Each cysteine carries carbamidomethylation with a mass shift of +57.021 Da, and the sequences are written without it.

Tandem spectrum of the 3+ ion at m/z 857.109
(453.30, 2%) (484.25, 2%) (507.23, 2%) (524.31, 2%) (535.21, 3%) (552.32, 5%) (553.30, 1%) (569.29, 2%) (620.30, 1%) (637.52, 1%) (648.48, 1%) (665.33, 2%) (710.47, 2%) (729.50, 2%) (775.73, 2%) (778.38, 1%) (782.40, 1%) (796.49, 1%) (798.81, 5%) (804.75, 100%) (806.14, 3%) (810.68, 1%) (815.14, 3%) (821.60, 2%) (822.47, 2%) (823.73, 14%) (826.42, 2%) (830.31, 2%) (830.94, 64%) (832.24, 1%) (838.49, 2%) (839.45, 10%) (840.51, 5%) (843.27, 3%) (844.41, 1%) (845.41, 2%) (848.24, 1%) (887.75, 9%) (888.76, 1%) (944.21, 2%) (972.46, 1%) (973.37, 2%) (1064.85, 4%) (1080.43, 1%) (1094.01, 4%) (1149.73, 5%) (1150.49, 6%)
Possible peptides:
* TGP(+15.99)P(+15.99)GPSGIAGPP(+15.99)GPP(+15.99)GAAGKEGIRGPR | 20%
* TGP(+15.99)P(+15.99)GPSGIAGP(+15.99)P(+15.99)GPPGAAGKEGIRGPR | 5%
Too few site-determining ions to place the modification firmly.
Ions assigned for the leading candidate: 804.75 = y26(3+), 823.73 = y17(2+) or y27(3+), 839.45 = a10, 887.75 = y19(2+), 1064.85 = y23(2+)

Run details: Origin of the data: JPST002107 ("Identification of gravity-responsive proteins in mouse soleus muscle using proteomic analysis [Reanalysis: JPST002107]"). The biological source of the sample is Mus musculus. Sample details: strain: C57BL/6J; material: soleus muscle; treatment: hindlimb unloading. Peptides were generated by digestion with trypsin. For these measurements the instrument was LTQ Orbitrap Elite. MS2 resolution: low (0.5 m/z tolerance).